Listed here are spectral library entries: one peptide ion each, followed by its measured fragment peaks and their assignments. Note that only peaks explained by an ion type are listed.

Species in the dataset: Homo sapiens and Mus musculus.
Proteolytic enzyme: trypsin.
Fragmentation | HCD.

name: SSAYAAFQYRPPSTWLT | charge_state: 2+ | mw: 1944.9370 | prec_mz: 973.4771
mz  I(rel) [%]  label
101.071  13  Imm-Q
120.081  42  Imm-F
136.076  100  Imm-Y
157.061  10  b2-H2O
159.091  48  Imm-W
207.112  11  internal AY-CO
215.138  8  y2-H2O
228.098  46  b3-H2O
235.107  12  internal AY
246.108  23  b3
306.142  22  internal AYA
375.164  12  internal STW
377.180  7  internal AYAA
462.197  7  b5-H2O
480.209  10  b5
569.270  8  internal PPSTW
801.420  55  y7
957.509  38  y8
1120.565  35  y9
1145.535  42  b10
1248.625  36  y10
1395.710  43  y11
1466.722  33  y12
1537.781  8  y13
1538.774  11  y13 13C
END
Conf.: 0.99

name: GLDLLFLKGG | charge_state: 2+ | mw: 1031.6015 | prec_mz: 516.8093
mz  I(rel) [%]  label
120.081  16  Imm-F
143.118  100  a2
171.113  41  b2
201.123  29  internal LD-CO
229.118  16  internal LD
261.156  57  y3
286.141  52  b3
374.240  18  y4
END
Conf.: 0.99

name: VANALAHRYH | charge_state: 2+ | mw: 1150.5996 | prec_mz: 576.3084
mz  I(rel) [%]  label
110.072  67  Imm-H
136.076  61  Imm-Y
143.118  48  a2
156.077  54  y1
158.092  26  internal AN-CO
171.113  49  b2
185.129  8  internal AL
186.088  41  internal AN
257.124  25  internal ANA
285.156  57  b3
299.171  14  internal NAL
319.140  10  y2
322.188  72  internal LAH
328.198  12  a4
338.181  7  b4-H2O
342.171  10  y5++
356.194  26  b4
365.207  10  internal AHR
370.210  13  internal ANAL
398.714  9  y6++
434.237  8  y7++
475.243  40  y3
482.742  9  y8-NH3++
491.257  14  y8++
526.773  13  y9++
612.300  56  y4
659.361  16  b7-H2O
666.310  9  y5-NH3
683.337  100  y5
796.421  57  y6
833.475  9  b8
867.464  29  y7
981.499  31  y8
1052.547  10  y9
END
Conf.: 0.99

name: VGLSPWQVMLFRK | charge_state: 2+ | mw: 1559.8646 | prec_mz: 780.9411
mz  I(rel) [%]  label
101.071  14  Imm-Q
120.081  100  Imm-F
129.103  18  a2
130.086  14  y1-NH3
147.113  10  y1
157.097  13  b2
159.092  52  Imm-W
171.112  10  internal GL
173.128  15  internal LS-CO
185.092  9  internal SP
201.123  40  internal LS
256.144  19  internal PW-CO
270.181  11  b3
284.140  15  internal PW
357.214  12  b4
412.198  19  internal PWQ
563.362  16  y4
602.835  37  y9++
603.340  46  y9++ 13C
646.348  13  y10++
694.405  49  y5
793.466  40  y6
921.532  46  y7
1107.601  31  y8
1204.682  83  y9
1291.680  11  y10
END
Conf.: 0.99

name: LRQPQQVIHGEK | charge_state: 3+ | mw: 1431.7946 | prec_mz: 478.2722
mz  I(rel) [%]  label
101.071  23  Imm-Q
110.072  72  Imm-H
129.102  100  y1-H2O
130.086  39  y1-NH3
147.113  47  y1
253.166  30  b2-NH3
270.193  26  b2
306.120  12  internal HGE-H2O
312.184  15  b5++
315.167  27  y3-H2O
324.130  13  internal HGE
333.177  40  y3
398.251  60  b3
470.236  48  y4
583.320  28  y5
682.389  18  y6
751.421  20  b6
END
Conf.: 0.99

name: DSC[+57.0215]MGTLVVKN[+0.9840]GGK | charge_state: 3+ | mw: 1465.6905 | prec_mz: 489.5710
mz  I(rel) [%]  label
104.053  21  Imm-M
115.051  16  internal GG
129.102  65  y1-H2O
130.086  20  y1-NH3
131.081  9  y3++
133.043  68  Imm-C(cam)
147.113  26  y1
159.076  7  internal GT
175.071  68  a2
185.056  16  b2-H2O
187.144  9  internal TL-CO
189.069  9  internal MG
203.067  20  b2
204.135  10  y2
215.139  8  internal TL
228.170  12  internal VK
248.069  8  internal SC[+57.0215]
254.150  27  internal GTL-H2O
261.156  56  y3
264.083  17  internal C[+57.0215]M-CO
272.160  12  internal GTL
290.116  17  internal MGT
292.079  8  internal C[+57.0215]M
345.086  38  b3-H2O
349.099  10  internal C[+57.0215]MG
351.711  7  y7++
358.170  15  y4-H2O
359.154  7  y4-NH3
363.098  11  b3
371.229  13  internal GTLV
376.182  100  y4
408.252  14  y8++
487.289  23  y10++
504.277  44  y5
552.807  13  y11++
603.346  55  y6
702.414  43  y7
815.499  17  y8
973.571  11  y10
END
Conf.: 0.99